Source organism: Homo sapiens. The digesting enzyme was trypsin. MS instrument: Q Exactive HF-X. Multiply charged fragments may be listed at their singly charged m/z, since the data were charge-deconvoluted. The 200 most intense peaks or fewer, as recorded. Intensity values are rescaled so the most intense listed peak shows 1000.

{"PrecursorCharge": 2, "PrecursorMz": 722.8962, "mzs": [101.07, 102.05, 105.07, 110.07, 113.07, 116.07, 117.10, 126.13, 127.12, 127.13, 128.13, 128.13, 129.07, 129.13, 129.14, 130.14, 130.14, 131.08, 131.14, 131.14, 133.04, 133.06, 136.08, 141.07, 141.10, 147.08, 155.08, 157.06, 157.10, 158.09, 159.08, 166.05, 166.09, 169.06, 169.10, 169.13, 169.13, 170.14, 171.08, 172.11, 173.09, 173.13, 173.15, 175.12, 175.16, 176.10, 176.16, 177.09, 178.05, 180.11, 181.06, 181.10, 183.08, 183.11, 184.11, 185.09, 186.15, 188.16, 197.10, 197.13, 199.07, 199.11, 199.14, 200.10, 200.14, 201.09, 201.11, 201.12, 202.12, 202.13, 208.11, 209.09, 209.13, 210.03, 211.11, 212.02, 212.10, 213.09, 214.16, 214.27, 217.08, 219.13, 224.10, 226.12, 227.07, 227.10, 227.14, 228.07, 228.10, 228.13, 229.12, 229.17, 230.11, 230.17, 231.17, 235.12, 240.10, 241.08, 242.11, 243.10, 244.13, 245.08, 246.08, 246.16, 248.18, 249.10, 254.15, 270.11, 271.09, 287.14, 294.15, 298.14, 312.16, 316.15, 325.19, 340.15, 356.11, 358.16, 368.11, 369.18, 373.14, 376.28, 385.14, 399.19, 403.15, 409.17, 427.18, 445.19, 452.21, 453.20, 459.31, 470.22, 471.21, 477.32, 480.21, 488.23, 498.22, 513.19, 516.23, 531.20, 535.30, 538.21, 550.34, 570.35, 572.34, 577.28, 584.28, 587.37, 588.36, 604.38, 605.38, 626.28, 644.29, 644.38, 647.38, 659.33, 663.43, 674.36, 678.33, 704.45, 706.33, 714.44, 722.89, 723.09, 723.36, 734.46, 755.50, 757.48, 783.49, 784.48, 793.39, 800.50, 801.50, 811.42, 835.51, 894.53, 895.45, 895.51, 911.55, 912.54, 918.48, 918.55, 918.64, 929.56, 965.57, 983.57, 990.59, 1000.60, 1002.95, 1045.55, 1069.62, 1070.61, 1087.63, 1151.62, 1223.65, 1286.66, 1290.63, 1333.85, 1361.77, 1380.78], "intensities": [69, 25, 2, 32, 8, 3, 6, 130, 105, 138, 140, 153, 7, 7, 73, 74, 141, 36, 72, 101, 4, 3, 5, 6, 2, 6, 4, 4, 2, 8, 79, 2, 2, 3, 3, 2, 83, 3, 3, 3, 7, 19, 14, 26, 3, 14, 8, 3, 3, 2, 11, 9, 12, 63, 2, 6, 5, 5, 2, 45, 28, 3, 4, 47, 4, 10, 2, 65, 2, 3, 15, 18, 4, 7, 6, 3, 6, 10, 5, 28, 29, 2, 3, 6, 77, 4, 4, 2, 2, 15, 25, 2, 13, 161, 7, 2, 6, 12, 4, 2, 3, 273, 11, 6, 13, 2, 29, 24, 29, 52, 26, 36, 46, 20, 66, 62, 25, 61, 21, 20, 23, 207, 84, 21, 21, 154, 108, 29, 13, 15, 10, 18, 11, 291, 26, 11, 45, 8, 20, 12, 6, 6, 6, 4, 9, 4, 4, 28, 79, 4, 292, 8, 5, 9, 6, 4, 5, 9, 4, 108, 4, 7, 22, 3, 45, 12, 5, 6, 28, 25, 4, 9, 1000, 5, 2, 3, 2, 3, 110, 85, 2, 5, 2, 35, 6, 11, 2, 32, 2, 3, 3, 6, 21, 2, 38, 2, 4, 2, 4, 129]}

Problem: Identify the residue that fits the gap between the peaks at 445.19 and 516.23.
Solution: The observed gap, 71.04, agrees with the residue mass of alanine (A), 71.04.

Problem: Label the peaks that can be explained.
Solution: imm(Q) 101.07, a1 102.05, tag reporter 126.13, tag reporter 127.12, tag reporter 127.13, tag reporter 128.13, tag reporter 128.13, tag reporter 129.13, tag reporter 129.14, tag reporter 130.14, tag reporter 130.14, internal SA-CO 131.08, tag reporter 131.14, tag reporter 131.14, internal SA-H2O 141.07, internal SA 159.08, internal PV-CO 169.13, internal PV-CO 13C 170.14, internal AQ-CO 172.11, internal LS-CO 173.13, internal LS-H2O 183.11, internal PV 197.13, internal AQ 200.10, internal VQ-CO 200.14, internal AQ 13C 201.11, internal LS 201.12, internal QT-CO 202.12, internal LS 13C 202.13, internal QT-H2O 212.10, a2 217.08, internal QP 226.12, b2-H2O 227.07, b2-H2O 13C 228.07, internal VQ 228.13, internal DL 229.12, internal QT 230.11, tag ion 230.17, tag ion 13C 231.17, b2 245.08, b2 13C 246.08, internal SAQ 287.14, internal DLS-H2O 298.14, internal DLS 316.15, internal QPV 325.19, b3-H2O 340.15, b3 358.16, y1 376.28, b4-H2O 427.18, b4 445.19, y2-H2O 459.31, y2 477.32, a5 488.23, b5-H2O 498.22, b5 516.23, y3-H2O 587.37, y3-NH3 588.36, y3 605.38, b6-H2O 626.28, b6 644.29, y4 704.45, prec^2+ 722.89, y5-H2O 783.49, y5-NH3 784.48, y5 801.50, y6-H2O 911.55, y6-NH3 912.54, y6 929.56, y7-NH3 983.57, y7 1000.60, y8-H2O 1069.62, y8-NH3 1070.61, y8 1087.63

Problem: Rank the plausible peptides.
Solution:
1) EDLSAQPVQTK[TMT6plex] (confidence 0.99)

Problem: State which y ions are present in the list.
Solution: y1, y2, y3, y4, y5, y6, y7 and y8.

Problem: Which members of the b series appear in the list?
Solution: b2, b3, b4, b5 and b6.

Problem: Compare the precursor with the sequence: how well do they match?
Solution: The expected m/z is 722.8959, making the error +0.4 ppm.